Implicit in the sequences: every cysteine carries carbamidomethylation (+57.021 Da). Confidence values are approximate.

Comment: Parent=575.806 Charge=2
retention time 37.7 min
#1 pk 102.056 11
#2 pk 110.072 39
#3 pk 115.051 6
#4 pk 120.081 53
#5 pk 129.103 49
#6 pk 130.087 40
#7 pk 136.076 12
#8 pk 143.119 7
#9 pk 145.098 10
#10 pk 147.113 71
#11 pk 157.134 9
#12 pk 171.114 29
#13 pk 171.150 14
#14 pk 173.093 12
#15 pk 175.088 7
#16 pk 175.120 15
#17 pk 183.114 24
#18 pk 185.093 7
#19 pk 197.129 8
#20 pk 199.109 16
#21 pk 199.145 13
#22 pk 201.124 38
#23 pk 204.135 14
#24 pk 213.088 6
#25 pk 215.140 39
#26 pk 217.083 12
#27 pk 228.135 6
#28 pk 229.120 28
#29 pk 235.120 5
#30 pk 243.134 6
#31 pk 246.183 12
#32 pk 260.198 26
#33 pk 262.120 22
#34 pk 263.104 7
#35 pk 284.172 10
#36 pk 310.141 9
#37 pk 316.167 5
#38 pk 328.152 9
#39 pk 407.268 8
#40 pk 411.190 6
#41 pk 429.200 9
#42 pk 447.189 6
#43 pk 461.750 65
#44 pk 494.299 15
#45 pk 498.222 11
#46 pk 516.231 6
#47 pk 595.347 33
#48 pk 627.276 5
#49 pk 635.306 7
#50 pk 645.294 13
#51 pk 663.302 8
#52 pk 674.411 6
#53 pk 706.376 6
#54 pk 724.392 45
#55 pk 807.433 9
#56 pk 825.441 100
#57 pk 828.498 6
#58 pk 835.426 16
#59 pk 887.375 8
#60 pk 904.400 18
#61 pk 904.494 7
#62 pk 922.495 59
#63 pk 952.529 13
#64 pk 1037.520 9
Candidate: LDPTQ[Deamidated]TSFLK [99%]
Chemical formula: C52H83N11O18; Share of listed intensity explained: 63%; Stretches of unproven order: none
Fragment ions:
y1: 147.113
y2: 260.198
y3: 407.268
y4: 494.299
y5: 595.347
y6: 724.392
y7: 825.441
y8: 922.495
y8²⁺: 461.750
y9: 1037.520
b2: 229.120
y1-H2O: 129.103
y1-NH3: 130.087
y6-H2O: 706.376
y7-H2O: 807.433
a2: 201.124
PT-CO internal: 171.114
DP-CO internal: 185.093
PT internal: 199.109
DP internal: 213.088
PTQ[Deamidated]-H2O internal: 310.141
PTQ[Deamidated] internal: 328.152
PTQ[Deamidated]T internal: 429.200
PTQ[Deamidated]TS internal: 516.231
PTQ[Deamidated]TSF internal: 663.302
F immonium: 120.081

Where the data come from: Origin (species): Homo sapiens. Sample conditions: clinical group: histologically normal; time: adult; material: liver; extract: basic reversed-phase peptide fractionation; method: basic reversed-phase fractionation, LTQ Orbitrap Velos; fraction: 07. Cleavage enzyme: trypsin. Fragmentation = HCD.